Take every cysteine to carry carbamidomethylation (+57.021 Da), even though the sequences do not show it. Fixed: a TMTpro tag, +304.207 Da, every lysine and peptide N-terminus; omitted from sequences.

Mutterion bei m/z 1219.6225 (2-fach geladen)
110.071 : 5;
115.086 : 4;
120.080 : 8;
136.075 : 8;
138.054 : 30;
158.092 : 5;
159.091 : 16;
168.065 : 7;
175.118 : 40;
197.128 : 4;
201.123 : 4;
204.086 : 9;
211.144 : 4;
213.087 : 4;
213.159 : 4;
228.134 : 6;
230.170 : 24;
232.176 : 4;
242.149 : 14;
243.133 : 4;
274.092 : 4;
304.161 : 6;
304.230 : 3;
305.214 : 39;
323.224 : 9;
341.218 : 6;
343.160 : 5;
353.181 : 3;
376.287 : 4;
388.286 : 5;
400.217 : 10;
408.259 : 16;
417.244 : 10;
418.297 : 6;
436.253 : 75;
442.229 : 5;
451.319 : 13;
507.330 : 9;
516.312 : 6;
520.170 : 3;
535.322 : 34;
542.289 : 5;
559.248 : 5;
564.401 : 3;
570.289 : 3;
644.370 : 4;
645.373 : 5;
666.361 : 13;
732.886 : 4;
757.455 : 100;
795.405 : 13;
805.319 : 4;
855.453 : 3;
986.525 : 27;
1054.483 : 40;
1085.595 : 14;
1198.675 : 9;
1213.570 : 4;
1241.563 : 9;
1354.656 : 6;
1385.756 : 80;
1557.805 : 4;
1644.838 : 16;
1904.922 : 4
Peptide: MVMESGDWLVGGDLQVLER (secure, 99%)
Molecular formula: C100[13C]7H173N25[15N]2O33S2
Observed mass: 2437.230 Da
Residues the ladder does not order: S5-D7, G11-D13
Peaks accounted for: y1-NH3 at 158.092, imm(W) at 159.091, y1 at 175.118, LV internal at 213.159, QV internal at 228.134, LQ internal at 242.149, LE internal at 243.133, y2 at 304.161, cleaved tag at 305.214, LQV internal at 341.218, GGDL internal at 343.160, y3-NH3 at 400.217, a1 at 408.259, y3 at 417.244, b1 at 436.253, a2 at 507.330, y4 at 516.312, b2 at 535.322, y5 at 644.370, b3 at 666.361, y6 at 757.455, b4 at 795.405, y7-NH3 at 855.453, y9 at 986.525, b7 at 1054.483, y10 at 1085.595, y11 at 1198.675, b15-H2O at 1904.922

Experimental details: The origin of the sample is Mus musculus. Recorded for this sample: material: chondrocytes; extract: total protein (unenriched); fraction: 02. For digestion, trypsin was used. Which instrument? Orbitrap Fusion Lumos.